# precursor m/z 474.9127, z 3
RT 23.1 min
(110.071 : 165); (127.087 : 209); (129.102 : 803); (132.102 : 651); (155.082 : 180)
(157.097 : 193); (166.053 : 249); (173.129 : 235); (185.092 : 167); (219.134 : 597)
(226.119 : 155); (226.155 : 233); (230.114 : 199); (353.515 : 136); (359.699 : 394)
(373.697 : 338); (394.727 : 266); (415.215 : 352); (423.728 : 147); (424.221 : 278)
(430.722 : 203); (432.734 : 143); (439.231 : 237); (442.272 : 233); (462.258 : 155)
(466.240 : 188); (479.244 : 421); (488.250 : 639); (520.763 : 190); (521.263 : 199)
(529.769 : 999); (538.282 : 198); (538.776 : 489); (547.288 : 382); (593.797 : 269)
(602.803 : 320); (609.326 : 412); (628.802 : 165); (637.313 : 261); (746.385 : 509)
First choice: APRHFHTQTQSL [99%]
Calculated monoisotopic mass: 1421.7164 Da
Precursor error: -0.1 ppm
Explained intensity: 56%
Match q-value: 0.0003
Protein match: RNA/RNP complex-1-interacting phosphatase (DUSP11, O75319)
Position in protein: 249-260
Organism: Homo sapiens
Identified fragments:
ion	m/z
y1	132.102
y2	219.134
b4	462.258
b5	609.326
b6	746.385
b6²⁺	373.697
b7²⁺	424.221
b8²⁺	488.250
b9²⁺	538.776
b10²⁺	602.803
b7-H2O²⁺	415.215
b8-H2O²⁺	479.244
b9-H2O²⁺	529.769
b10-H2O²⁺	593.797
b11-H2O²⁺	637.313
TQ internal	230.114
imm. H	110.071

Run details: This sample is of Homo sapiens origin. The study asks whether HLA class I presents immunogenic cryptic peptides from noncoding genomic regions in ovarian cancer. HLA-I immunopeptidomics combined with RNA sequencing was applied to five metastatic ovarian tumors, and prioritized cryptic peptides were tested for stimulation of autologous CD8+ T cells. Peptides analyzed as is, no protease digest. Run on Orbitrap Eclipse, fragmented with HCD.